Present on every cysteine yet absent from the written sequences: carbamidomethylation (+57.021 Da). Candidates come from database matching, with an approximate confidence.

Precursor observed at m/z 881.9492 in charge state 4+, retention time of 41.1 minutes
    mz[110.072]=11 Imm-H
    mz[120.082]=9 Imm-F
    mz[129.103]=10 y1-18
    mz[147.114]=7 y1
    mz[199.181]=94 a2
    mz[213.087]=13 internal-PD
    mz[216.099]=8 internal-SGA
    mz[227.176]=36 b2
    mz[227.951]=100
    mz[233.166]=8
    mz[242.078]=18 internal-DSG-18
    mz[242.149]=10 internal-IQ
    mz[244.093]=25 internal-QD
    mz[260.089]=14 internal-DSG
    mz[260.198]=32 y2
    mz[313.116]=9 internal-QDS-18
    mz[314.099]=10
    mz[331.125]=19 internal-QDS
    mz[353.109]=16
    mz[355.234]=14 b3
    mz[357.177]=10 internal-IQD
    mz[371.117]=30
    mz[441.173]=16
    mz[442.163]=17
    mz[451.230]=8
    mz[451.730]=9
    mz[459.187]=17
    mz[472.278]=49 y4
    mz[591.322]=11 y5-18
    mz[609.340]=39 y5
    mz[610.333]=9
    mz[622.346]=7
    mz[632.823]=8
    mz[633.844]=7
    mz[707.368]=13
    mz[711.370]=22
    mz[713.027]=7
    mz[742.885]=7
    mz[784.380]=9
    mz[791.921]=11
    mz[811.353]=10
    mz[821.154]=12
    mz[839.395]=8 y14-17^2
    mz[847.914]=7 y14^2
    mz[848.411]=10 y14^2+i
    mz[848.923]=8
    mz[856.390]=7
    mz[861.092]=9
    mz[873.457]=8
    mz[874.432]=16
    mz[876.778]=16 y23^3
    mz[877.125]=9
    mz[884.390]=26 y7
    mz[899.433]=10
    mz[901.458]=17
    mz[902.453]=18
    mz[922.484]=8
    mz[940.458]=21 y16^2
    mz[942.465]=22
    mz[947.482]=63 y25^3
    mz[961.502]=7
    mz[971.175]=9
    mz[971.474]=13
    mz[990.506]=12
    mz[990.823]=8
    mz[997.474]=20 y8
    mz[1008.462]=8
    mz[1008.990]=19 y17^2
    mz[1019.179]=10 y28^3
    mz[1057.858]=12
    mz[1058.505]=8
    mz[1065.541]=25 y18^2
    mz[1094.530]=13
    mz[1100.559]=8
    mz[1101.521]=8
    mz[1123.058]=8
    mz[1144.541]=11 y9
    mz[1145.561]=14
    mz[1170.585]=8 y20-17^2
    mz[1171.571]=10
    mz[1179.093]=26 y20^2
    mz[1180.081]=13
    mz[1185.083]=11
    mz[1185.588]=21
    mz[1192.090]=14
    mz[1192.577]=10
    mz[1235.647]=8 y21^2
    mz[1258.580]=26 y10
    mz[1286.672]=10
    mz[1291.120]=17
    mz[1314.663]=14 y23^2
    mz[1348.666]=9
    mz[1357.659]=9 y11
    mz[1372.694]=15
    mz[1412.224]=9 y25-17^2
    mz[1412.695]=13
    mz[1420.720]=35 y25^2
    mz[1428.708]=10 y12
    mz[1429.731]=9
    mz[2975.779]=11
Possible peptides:
- LIQDSGAPDGTLNIIHGKHEAVNFICDHPDIK (99%)
Formula: C154H242N44O49S; Mass error: +4.5 ppm; Measured neutral mass: 3523.768 Da; Stretches of unproven order: S5-A7, P8-D9, G10-T11, N13-I14, G17-K18, H19-E20, C26-D27, P29-D30

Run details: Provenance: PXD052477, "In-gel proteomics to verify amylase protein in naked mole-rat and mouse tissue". Organisms in this study: Mus musculus and Heterocephalus glaber. The sample: extract: in-gel tryptic digest. The proteins underwent trypsin digestion. The measurements used Orbitrap Exploris 480 as the mass spectrometer and HCD for fragmentation.